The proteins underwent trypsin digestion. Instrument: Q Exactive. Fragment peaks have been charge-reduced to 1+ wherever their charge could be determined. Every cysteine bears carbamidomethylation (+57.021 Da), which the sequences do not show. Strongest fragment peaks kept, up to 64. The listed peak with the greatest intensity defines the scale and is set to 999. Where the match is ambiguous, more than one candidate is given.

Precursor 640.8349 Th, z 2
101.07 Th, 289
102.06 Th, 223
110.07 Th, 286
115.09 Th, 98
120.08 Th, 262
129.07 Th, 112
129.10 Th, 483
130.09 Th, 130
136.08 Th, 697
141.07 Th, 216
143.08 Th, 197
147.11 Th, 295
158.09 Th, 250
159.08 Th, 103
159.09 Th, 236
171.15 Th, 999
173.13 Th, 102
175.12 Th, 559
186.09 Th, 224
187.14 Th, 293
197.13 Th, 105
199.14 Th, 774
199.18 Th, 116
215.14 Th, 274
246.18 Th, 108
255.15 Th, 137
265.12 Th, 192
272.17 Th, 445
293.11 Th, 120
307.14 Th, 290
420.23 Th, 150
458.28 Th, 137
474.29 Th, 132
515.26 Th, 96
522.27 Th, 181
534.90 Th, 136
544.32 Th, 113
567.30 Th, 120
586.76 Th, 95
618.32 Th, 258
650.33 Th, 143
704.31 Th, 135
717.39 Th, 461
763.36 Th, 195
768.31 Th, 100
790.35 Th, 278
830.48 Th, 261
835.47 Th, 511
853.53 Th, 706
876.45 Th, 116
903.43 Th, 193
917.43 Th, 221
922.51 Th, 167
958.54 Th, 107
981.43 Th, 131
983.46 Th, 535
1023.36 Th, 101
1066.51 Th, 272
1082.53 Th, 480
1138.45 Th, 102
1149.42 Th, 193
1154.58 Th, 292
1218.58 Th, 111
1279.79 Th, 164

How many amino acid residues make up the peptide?
11 amino acid residues.

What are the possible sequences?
{"VVVSNNTFICK": "99%"}

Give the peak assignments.
120.08 is immonium F | 129.10 is y1-H2O | 130.09 is y1-NH3 | 147.11 is y1 | 171.15 is a2 | 199.14 is b2 | 307.14 is y2 | 420.23 is y3 | 567.30 is y4 | 650.33 is y5-H2O | 983.46 is y8 | 1082.53 is y9

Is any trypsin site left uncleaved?
It has none.

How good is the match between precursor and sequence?
Theory gives m/z 640.8370; the error is then -3.3 ppm.